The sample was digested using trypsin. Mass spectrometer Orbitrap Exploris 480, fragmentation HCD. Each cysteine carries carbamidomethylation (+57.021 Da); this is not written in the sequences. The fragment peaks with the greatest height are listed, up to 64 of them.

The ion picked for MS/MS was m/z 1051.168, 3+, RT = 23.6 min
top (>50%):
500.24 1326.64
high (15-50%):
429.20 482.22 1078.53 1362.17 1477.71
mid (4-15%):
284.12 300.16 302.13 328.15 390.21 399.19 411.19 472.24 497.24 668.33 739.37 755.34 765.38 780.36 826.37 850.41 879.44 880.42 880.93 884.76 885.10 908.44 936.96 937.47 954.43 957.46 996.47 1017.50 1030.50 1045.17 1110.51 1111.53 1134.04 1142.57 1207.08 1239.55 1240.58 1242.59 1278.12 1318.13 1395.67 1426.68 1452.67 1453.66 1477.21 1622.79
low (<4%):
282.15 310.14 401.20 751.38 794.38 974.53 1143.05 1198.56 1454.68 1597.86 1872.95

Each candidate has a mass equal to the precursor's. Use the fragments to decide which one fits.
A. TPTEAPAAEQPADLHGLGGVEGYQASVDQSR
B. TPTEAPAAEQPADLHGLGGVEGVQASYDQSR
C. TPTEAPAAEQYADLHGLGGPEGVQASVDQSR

Pick B, TPTEAPAAEQPADLHGLGGVEGVQASYDQSR. Compare the matched b and y ions: 26 for A, 29 for B and 16 for C.

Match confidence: secure, 99%
Peak labels: y3 (390.21); y6 (755.34); y7 (826.37); y8 (954.43); y10 (1110.51); y11 (1239.55); y13 (1395.67); y14 (1452.67); y16 (1622.79); y17(2+) (880.42); y18 (1872.95); y18(2+) (936.96); y21(2+) (1078.53); y22(2+) (1142.57); y23(2+) (1207.08); y25(2+) (1278.12); y26(2+) (1326.64); y27(2+) (1362.17); y28(2+) (1426.68); y29(2+) (1477.21); y30(3+) (1017.50); b3 (300.16); b4 (429.20); b5 (500.24); b7 (668.33); b8 (739.37); b10 (996.47); b15(2+) (765.38); b17(2+) (850.41); b26(2+) (1242.59); y22-NH3(2+) (1134.04); y23-NH3(2+) (1198.56); y26-NH3(2+) (1318.13); b3-H2O (282.15); b4-H2O (411.19); b5-H2O (482.22); a5 (472.24); precursor-H2O(3+) (1045.17); internal PAD (284.12); internal TEA (302.13); internal PTE-H2O (310.14); internal PTE (328.15); internal PTEA (399.19); internal PAAEQ (497.24); y17(2+) M+1 (880.93); y18(2+) M+1 (937.47); y29(2+) M+1 (1477.71)